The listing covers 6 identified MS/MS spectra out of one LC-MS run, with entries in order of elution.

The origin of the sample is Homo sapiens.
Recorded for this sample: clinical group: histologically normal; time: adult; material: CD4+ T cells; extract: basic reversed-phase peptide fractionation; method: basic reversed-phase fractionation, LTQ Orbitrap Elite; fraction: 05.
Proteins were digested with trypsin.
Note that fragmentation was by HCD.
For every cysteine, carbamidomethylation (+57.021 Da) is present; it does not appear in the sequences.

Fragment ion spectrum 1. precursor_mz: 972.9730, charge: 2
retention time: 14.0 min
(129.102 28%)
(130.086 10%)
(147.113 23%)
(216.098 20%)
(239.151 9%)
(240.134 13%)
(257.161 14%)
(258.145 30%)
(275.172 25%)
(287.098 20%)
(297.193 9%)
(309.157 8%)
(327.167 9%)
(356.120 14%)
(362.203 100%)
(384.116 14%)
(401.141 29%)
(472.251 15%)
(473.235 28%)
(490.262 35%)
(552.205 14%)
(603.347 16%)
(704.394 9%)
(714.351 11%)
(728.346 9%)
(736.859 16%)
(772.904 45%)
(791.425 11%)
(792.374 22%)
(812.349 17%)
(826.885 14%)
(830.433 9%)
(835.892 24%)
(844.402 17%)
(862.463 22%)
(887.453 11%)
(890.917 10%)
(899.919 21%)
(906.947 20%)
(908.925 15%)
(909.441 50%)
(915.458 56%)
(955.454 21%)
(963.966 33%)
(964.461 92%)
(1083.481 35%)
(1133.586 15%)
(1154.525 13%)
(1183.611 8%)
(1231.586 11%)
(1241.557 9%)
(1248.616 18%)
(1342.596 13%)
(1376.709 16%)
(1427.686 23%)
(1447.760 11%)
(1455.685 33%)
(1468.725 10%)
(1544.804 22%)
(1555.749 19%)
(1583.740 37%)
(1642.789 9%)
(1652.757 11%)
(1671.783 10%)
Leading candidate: DGNNPAKN(deam)RDASTLQSQK, very strong
Intensity explained: 82% | Precursor neutral mass: 1943.931 Da
Marked peaks: 147.11 [y1]; 275.17 [y2]; 362.20 [y3]; 490.26 [y4]; 603.35 [y5]; 704.39 [y6]; 791.43 [y7]; 862.46 [y8]; 1133.59 [y10]; 1248.62 [y11]; 1376.71 [y12]; 1447.76 [y13]; 1544.80 [y14]; 772.90 [y14++]; 915.46 [y17++]; 287.10 [b3]; 401.14 [b4]; 812.35 [b8]; 1083.48 [b10]; 1154.53 [b11]; 1241.56 [b12]; 1342.60 [b13]; 1455.69 [b14]; 728.35 [b14++]; 1583.74 [b15]; 792.37 [b15++]; 835.89 [b16++]; 899.92 [b17++]; 129.10 [y1-H2O]; 130.09 [y1-NH3]; 257.16 [y2-H2O]; 258.15 [y2-NH3]; 472.25 [y4-H2O]; 473.24 [y4-NH3]; 1231.59 [y11-NH3]; 906.95 [y17-NH3++]; 384.12 [b4-NH3]; 552.21 [b6-NH3]; 1652.76 [b16-H2O]; 826.89 [b16-H2O++]; 890.92 [b17-H2O++]; 1427.69 [a14]; 1555.75 [a15]; 963.97 [precursor-H2O++]; 964.46 [precursor-NH3++]; 216.10 [QS internal]; 297.19 [PAK internal]

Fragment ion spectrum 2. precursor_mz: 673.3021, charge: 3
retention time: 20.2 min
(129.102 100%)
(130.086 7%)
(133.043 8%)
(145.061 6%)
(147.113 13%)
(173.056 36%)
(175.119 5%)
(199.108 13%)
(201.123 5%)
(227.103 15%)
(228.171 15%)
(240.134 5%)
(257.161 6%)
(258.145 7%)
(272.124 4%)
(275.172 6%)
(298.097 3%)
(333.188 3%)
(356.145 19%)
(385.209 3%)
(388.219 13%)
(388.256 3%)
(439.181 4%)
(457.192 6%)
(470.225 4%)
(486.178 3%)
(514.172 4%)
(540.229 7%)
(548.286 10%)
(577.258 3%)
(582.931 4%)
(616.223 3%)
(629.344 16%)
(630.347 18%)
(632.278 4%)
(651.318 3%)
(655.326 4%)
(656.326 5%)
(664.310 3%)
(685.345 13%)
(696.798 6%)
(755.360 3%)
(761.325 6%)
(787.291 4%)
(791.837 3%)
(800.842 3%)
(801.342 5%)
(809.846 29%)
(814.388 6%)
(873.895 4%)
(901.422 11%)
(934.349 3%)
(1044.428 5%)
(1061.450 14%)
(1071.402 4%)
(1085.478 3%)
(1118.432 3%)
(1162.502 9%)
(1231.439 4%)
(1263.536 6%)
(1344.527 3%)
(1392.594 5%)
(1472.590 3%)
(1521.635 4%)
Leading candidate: (carb)-EVKPEETTCSEHCLQK, very strong
Intensity explained: 77% | Precursor neutral mass: 2016.884 Da
Marked peaks: 147.11 [y1]; 275.17 [y2]; 388.26 [y3]; 548.29 [y4]; 685.35 [y5]; 814.39 [y6]; 901.42 [y7]; 1061.45 [y8]; 1162.50 [y9]; 1263.54 [y10]; 632.28 [y10++]; 1392.59 [y11]; 696.80 [y11++]; 1521.64 [y12]; 761.33 [y12++]; 809.85 [y13++]; 873.90 [y14++]; 582.93 [y14+++]; 173.06 [b1]; 272.12 [b2]; 755.36 [b6]; 129.10 [y1-H2O]; 130.09 [y1-NH3]; 257.16 [y2-H2O]; 258.15 [y2-NH3]; 1044.43 [y8-NH3]; 800.84 [y13-H2O++]; 240.13 [b4-H2O++]; 470.23 [b8-H2O++]; 145.06 [a1]; 199.11 [PE-CO internal]; 227.10 [PE internal]; 228.17 [VK internal]; 298.10 [HC internal]; 356.15 [PEE internal]; 457.19 [PEET internal]; 514.17 [CSEH internal]; 133.04 [Imm-C(cam)]; 801.34 [y13-H2O++ isotope]

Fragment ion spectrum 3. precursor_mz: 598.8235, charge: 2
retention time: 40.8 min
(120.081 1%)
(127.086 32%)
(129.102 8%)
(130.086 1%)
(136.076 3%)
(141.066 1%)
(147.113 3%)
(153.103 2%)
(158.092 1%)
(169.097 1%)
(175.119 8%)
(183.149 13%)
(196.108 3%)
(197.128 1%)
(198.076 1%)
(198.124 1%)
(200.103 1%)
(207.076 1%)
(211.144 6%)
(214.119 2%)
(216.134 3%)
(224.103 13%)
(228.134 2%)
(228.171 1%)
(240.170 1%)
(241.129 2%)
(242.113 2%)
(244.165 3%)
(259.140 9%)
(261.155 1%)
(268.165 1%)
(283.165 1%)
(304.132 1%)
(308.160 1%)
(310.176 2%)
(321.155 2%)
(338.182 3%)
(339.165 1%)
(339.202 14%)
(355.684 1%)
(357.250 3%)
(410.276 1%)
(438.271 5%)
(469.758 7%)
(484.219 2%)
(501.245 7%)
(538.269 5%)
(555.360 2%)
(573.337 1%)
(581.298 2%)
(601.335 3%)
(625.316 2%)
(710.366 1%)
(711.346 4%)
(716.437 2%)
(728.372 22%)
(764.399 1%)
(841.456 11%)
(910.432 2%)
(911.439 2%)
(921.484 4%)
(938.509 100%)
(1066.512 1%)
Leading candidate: (carb)-SKPLQVYYR, very strong
Intensity explained: 67% | Precursor neutral mass: 1195.632 Da
Marked peaks: 175.12 [y1]; 338.18 [y2]; 501.25 [y3]; 728.37 [y5]; 841.46 [y6]; 938.51 [y7]; 469.76 [y7++]; 259.14 [b2]; 158.09 [y1-NH3]; 321.16 [y2-NH3]; 484.22 [y3-NH3]; 711.35 [y5-NH3]; 921.48 [y7-NH3]; 241.13 [b2-H2O]; 242.11 [b2-NH3]; 339.17 [b3-NH3]; 183.15 [PL-CO internal]; 211.14 [PL internal]; 228.13 [QV internal]; 339.20 [PLQ internal]; 438.27 [PLQV internal]; 601.34 [PLQVY internal]; 764.40 [PLQVYY internal]; 136.08 [Imm-Y]

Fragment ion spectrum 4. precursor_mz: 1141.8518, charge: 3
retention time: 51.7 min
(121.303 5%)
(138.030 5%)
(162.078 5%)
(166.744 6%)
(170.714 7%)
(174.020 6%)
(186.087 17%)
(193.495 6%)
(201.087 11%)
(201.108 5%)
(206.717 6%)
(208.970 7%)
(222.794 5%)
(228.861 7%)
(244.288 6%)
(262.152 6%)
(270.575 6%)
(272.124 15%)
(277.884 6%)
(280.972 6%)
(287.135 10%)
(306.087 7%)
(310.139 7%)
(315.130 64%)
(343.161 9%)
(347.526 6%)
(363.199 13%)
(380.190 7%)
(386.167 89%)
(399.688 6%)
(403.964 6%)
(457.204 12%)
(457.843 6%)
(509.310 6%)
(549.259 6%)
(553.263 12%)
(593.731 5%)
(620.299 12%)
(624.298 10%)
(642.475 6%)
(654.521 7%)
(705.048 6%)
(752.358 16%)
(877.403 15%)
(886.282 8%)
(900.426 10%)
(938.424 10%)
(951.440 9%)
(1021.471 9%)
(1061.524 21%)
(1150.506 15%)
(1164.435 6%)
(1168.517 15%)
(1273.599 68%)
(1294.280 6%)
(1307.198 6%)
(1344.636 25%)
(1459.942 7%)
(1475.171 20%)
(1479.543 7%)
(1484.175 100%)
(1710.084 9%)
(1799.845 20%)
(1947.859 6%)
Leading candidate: (carb)-AAEAAPPTQEAQGETEPTEQAPDALEQAADTSR, strong
Intensity explained: 67% | Precursor neutral mass: 3422.534 Da
Marked peaks: 262.15 [y2]; 363.20 [y3]; 549.26 [y5]; 620.30 [y6]; 877.40 [y8]; 1061.52 [y10]; 1273.60 [y12]; 1344.64 [y13]; 1799.85 [y17]; 900.43 [y17++]; 1484.18 [y28++]; 186.09 [b2]; 315.13 [b3]; 386.17 [b4]; 457.20 [b5]; 752.36 [b8]; 1475.17 [y28-H2O++]; 287.14 [a3]; 201.09 [AE internal]; 272.12 [AEA internal]; 343.16 [AEAA internal]; 553.26 [PPTQE internal]; 624.30 [PPTQEA internal]

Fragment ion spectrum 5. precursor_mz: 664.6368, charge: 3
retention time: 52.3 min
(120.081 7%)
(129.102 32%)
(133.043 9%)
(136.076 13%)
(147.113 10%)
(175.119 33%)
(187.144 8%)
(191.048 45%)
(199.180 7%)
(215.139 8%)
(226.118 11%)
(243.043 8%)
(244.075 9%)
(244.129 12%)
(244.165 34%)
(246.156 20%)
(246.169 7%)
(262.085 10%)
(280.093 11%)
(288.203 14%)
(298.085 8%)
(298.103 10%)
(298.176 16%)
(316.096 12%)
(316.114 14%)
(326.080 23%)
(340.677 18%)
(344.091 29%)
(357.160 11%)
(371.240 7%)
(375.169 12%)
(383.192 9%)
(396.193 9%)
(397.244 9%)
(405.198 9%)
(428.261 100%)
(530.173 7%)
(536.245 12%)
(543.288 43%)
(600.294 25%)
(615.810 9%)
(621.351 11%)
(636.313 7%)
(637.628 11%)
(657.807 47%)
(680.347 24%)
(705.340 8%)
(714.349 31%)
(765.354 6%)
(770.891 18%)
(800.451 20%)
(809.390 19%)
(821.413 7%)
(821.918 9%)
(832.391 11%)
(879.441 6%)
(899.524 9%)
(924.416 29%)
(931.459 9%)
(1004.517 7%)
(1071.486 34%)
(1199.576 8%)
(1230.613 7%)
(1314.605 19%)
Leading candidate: (carb)-M(ox)CTLIDKFDEHDGPVR, very strong
Intensity explained: 60% | Precursor neutral mass: 1990.889 Da
Marked peaks: 175.12 [y1]; 371.24 [y3]; 428.26 [y4]; 543.29 [y5]; 680.35 [y6]; 340.68 [y6++]; 809.39 [y7]; 405.20 [y7++]; 924.42 [y8]; 1071.49 [y9]; 536.25 [y9++]; 1199.58 [y10]; 600.29 [y10++]; 1314.61 [y11]; 657.81 [y11++]; 714.35 [y12++]; 770.89 [y13++]; 821.41 [y14++]; 191.05 [b1]; 396.19 [y7-H2O++]; 705.34 [y12-H2O++]; 187.14 [TL-CO internal]; 215.14 [TL internal]; 244.08 [CT-H2O internal]; 244.13 [DK internal]; 262.09 [CT internal]; 357.16 [CTL-H2O internal]; 375.17 [CTL internal]; 120.08 [Imm-F]; 133.04 [Imm-C(cam)]; 821.92 [y14++ isotope]

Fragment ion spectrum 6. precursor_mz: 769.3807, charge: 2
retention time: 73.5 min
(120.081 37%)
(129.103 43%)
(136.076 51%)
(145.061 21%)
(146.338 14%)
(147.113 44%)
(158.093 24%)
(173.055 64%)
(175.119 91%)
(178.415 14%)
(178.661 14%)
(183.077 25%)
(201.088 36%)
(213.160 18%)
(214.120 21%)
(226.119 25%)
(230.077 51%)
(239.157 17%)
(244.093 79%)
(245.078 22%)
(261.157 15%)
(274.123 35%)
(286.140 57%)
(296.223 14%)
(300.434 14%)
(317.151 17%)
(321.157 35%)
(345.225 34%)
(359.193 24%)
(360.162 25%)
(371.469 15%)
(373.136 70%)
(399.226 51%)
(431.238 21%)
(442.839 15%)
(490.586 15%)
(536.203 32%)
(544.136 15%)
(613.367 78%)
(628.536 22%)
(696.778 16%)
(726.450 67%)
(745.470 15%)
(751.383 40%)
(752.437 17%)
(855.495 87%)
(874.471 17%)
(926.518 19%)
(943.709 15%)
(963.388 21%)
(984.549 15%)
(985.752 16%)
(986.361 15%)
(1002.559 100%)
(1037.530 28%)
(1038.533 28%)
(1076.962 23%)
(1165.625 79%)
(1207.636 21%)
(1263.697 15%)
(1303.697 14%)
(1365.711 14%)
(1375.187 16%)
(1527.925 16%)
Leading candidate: (carb)-EAEYFELPELVR, very strong
Intensity explained: 49% | Precursor neutral mass: 1536.747 Da
Marked peaks: 175.12 [y1]; 613.37 [y5]; 726.45 [y6]; 855.50 [y7]; 1002.56 [y8]; 1165.63 [y9]; 1365.71 [y11]; 173.06 [b1]; 244.09 [b2]; 373.14 [b3]; 536.20 [b4]; 158.09 [y1-NH3]; 984.55 [y8-H2O]; 145.06 [a1]; 183.08 [AE-H2O internal]; 201.09 [AE internal]; 213.16 [LV internal]; 120.08 [Imm-F]; 136.08 [Imm-Y]